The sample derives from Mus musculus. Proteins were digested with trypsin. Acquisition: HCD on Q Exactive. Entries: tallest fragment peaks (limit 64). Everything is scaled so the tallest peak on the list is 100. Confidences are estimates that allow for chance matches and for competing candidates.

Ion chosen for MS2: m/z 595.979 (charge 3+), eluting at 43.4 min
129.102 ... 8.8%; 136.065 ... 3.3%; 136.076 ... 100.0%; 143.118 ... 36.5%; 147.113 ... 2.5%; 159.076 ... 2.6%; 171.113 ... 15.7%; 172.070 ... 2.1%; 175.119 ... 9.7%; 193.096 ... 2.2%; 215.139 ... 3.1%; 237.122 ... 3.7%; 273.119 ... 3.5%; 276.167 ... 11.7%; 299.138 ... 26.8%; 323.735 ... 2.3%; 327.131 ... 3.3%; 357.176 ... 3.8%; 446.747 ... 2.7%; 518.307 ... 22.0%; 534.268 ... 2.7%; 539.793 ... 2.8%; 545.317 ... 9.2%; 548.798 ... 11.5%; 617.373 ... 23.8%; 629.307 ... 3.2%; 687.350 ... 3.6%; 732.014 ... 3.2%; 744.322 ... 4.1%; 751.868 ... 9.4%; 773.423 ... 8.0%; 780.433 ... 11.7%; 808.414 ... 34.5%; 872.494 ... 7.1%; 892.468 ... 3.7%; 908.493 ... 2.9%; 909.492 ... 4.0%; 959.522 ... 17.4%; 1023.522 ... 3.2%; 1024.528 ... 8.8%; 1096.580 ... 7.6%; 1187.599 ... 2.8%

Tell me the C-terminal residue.
Arginine (R)

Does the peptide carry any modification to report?
Yes, it bears a diglycine remnant of ubiquitin on K13.

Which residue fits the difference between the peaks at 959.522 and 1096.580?
Between the peaks lies a gap of 137.058, matching histidine (H), for which the residue mass is 137.059.

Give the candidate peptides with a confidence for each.
AVLENYHSVLDQK[GG]R
ID confidence: confident

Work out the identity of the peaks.
136.076 imm(Y), 143.118 a2, 171.113 b2, 175.119 y1, 357.176 int. LEN, 539.793 y8-H2O^2+, 545.317 y3, 548.798 y8^2+, 687.350 y10^2+, 751.868 y11^2+, 773.423 y5, 808.414 y12^2+, 872.494 y6, 959.522 y7, 1096.580 y8

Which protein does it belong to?
Beta-glucuronidase (Gusb, P12265), residues 560 to 573.

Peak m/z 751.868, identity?
m/z: 751.868 | Ion: y11^2+ | Description: the last 11 residues (ENYHSVLDQKR), charge 2+

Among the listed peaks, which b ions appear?
b2.